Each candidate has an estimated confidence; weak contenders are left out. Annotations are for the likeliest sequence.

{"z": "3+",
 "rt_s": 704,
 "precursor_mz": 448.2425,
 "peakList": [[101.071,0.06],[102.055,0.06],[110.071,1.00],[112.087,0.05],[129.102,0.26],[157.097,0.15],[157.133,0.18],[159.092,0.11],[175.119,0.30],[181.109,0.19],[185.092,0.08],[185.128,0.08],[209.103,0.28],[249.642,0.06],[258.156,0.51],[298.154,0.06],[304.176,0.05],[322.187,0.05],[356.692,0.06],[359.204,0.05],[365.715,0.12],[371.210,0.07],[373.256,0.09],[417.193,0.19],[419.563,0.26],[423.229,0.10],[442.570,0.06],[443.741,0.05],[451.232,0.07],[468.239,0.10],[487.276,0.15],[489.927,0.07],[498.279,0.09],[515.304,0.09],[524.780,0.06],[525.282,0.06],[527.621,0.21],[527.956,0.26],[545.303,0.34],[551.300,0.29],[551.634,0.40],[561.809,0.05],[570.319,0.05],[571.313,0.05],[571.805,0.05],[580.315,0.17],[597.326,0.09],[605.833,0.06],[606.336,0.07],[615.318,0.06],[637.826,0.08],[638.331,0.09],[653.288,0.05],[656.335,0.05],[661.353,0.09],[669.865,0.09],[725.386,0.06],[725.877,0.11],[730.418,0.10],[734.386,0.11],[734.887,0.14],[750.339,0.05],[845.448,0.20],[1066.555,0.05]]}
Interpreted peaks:
175.12  y_1
373.26  y_3
545.30  y_5
730.42  y_7
365.72  y_7++
185.09  b_2
571.31  y_10-NH3++
298.15  b_5-H2O++
157.10  a_2
442.57  parent-NH3+++
112.09  imm(R-NH3)
159.09  imm(W)
Top candidate: SPWKNGKGDVVR (very likely, 90%)
Theoretical neutral mass: 1341.7153 Da | Precursor mass error: -7.2 ppm | Intensity explained: 17% | Bonds covered: 5 of 11 | Taxon: Akkermansia muciniphila | Neutral mass: 1341.706 Da

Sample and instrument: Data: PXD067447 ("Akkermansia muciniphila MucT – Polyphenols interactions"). The sample was prepared from Akkermansia muciniphila ATCC BAA-835. Digestion of the proteins employed trypsin. Fragment spectra were generated by HCD and measured on Orbitrap Exploris 480.